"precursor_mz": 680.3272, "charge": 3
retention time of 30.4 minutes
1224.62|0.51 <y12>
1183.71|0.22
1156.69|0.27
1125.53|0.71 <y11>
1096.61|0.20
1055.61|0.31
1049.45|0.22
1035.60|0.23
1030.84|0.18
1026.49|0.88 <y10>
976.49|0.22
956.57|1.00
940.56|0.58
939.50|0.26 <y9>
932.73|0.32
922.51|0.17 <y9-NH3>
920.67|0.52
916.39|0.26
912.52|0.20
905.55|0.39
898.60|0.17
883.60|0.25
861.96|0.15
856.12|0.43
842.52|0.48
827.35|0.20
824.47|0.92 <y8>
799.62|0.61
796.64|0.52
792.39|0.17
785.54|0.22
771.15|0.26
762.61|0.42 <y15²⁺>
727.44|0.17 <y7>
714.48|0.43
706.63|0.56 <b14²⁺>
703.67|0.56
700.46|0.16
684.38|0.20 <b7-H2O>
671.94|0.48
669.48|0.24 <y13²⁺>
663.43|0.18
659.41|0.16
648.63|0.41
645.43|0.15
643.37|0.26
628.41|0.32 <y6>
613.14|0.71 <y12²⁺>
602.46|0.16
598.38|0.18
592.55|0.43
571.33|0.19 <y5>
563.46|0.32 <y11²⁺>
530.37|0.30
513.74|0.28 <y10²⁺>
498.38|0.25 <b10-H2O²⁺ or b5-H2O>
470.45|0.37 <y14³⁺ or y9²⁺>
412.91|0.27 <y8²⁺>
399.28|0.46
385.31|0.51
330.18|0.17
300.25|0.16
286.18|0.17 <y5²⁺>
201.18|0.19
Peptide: ETADVDAIVVSDPVGHGSDR [very strong]
Modifications: none | Theoretical neutral mass: 2037.9603 Da | Mass error: -0.3 ppm | Explained intensity: 36% | Bond coverage: 10 of 19 | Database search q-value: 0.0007 | Observed mass: 2037.960 Da | Order not shown by the fragments: E1-V5, D6-A7, H16-R20

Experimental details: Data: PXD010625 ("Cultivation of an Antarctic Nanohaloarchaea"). Experimental condition: run type: fraction series; organism: Candidatus Nanohaloarchaeum antarcticus with Halorubrum lacusprofundi (enrichment co-culture); material: cells (whole cell protein extract); extract: SDS-PAGE gel slice, in-gel trypsin digest; fraction: gel slice below 52 kDa. Proteins were digested with trypsin. Instrument for these spectra: Orbitrap Fusion Lumos. Fragments were measured at unit resolution, so match them within 0.5 m/z.